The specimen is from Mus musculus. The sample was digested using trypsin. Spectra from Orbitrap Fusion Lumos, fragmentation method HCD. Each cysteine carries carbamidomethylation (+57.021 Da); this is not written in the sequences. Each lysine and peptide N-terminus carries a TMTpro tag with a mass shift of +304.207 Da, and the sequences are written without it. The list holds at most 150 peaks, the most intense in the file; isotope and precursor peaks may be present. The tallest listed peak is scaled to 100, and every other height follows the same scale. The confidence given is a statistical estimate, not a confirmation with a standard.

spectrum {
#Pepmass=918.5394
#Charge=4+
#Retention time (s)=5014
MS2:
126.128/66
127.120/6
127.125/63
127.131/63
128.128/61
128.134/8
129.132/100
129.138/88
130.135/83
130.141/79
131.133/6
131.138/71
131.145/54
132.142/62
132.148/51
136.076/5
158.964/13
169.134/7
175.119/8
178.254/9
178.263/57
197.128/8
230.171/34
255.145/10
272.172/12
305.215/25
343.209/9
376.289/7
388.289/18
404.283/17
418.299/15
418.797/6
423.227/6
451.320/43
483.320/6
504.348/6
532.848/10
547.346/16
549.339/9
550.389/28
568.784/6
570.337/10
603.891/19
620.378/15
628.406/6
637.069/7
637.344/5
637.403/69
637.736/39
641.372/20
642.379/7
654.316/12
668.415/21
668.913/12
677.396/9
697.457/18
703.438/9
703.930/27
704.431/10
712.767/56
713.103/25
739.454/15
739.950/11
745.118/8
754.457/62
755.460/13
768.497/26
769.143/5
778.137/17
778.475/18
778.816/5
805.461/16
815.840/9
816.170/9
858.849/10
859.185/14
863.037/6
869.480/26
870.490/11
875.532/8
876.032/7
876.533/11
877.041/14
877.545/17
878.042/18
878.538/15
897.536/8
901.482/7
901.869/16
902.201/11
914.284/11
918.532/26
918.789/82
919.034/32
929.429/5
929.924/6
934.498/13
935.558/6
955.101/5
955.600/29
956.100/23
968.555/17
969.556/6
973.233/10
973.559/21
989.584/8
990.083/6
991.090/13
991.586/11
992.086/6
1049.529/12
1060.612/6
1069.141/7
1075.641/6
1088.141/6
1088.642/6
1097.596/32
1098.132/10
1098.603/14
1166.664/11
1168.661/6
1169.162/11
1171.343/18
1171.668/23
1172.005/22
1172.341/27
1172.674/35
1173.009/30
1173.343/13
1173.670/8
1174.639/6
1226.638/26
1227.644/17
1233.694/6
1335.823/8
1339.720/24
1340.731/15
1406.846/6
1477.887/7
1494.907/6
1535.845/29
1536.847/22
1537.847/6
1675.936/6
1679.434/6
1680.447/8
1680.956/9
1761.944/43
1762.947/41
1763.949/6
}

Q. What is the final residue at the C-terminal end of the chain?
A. R, that is, arginine.

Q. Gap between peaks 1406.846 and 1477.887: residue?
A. The distance between the peaks is 71.041, which fits the residue mass of alanine (A), 71.037.

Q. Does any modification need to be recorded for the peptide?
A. No.

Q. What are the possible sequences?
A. VKEQLEAAKPEPVIEEVDLANLAPR, very strong

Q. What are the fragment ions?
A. 126.128 tag reporter, 127.120 tag reporter, 127.125 tag reporter, 127.131 tag reporter, 128.128 tag reporter, 128.134 tag reporter, 129.132 tag reporter, 129.138 tag reporter, 130.135 tag reporter, 130.141 tag reporter, 131.133 tag reporter, 131.138 tag reporter, 131.145 tag reporter, 132.142 tag reporter, 132.148 tag reporter, 169.134 int. PV-CO, 175.119 y1, 197.128 int. PV, 255.145 y2-NH3, 272.172 y2, 305.215 intact tag, 343.209 y3, 376.289 a1, 404.283 b1, 423.227 int. PEPV, 483.320 b3^2+, 504.348 int. AK, 547.346 b4^2+, 570.337 y5, 603.891 b5^2+, 637.403 b9^3+, 637.736 b9^3+ isotope, 641.372 y6, 642.379 y6 isotope, 668.415 b6^2+, 668.913 b6^2+ isotope, 703.930 b7^2+, 704.431 int. EAAK, 712.767 b11^3+, 713.103 b11^3+ isotope, 739.454 b8^2+, 739.950 b8^2+ isotope, 745.118 b12^3+, 754.457 y7, 755.460 y7 isotope, 778.137 b13^3+, 778.475 b13^3+ isotope, 778.816 b13^3+ 2nd isotope, 815.840 b14^3+, 816.170 b14^3+ isotope, 858.849 b15^3+, 859.185 b15^3+ isotope, 869.480 y8, 870.490 y8 isotope, 901.869 b16^3+, 902.201 b16^3+ isotope, 914.284 parent-NH3^4+, 918.532 parent^4+, 918.789 parent^4+ isotope, 919.034 parent^4+ 2nd isotope, 955.600 b9^2+, 956.100 b9^2+ isotope, 968.555 y9, 969.556 y9 isotope, 973.233 b18^3+, 973.559 b18^3+ isotope, 1097.596 y10, 1098.603 y10 isotope, 1168.661 y19^2+, 1169.162 y19^2+ isotope, 1226.638 y11, 1227.644 y11 isotope, 1335.823 b6, 1339.720 y12, 1340.731 y12 isotope, 1406.846 b7, 1477.887 b8, 1535.845 y14, 1536.847 y14 isotope, 1537.847 y14 2nd isotope, 1761.944 y16, 1762.947 y16 isotope, 1763.949 y16 2nd isotope
Likely interfering peptide: LMAGQEDSNGCINYEAFVK (3+, m/z 918.79): 451.320 y1, 549.339 b2, 550.389 y2, 620.378 b3, 677.396 b4, 697.457 y3, 768.497 y4, 805.461 b5, 897.536 y5, 934.498 b6, 1049.529 b7, 1174.639 y7